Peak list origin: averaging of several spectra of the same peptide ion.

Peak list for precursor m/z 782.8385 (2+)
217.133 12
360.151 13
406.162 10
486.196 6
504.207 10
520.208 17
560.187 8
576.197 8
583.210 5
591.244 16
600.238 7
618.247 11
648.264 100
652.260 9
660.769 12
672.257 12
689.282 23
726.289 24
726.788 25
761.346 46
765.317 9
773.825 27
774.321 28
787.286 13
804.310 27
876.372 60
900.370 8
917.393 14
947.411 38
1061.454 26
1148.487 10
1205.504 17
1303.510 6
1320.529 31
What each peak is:
ion	m/z
a2	217.133
b3	360.151
y3	406.162
b5-H2O	486.196
b5	504.207
y4	520.208
y5	591.244
b6-H2O	600.238
b6	618.247
y6	648.264
y13-NH3^2	652.260
y13^2	660.769
b7-NH3	672.257
b7	689.282
y14^2	726.289
y14^2 13C	726.788
y7	761.346
p-H2O^2	773.825
p-NH3^2	774.321
b8-NH3	787.286
b8	804.310
y8	876.372
b9-NH3	900.370
b9	917.393
y9	947.411
y10	1061.454
y11	1148.487
y12	1205.504
y13-NH3	1303.510
y13	1320.529
Possible identities: {"IMDGSNADIGANSYH": "99%"}
Mods: none; Elemental formula: C64H97N19O25S; Monoisotopic mass: 1563.6624 Da; Protein: 4-hydroxy-7-methoxy-3-oxo-3,4-dihydro-2H-1,4-benzoxazin-2-yl glucoside beta-D-glucosidase 2, chloroplastic (GLU2, Q41761); Position in protein: 115-129; Protein's organism: Zea mays

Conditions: In terms of species, the sample is from Zea mays. Fragmentation = CID.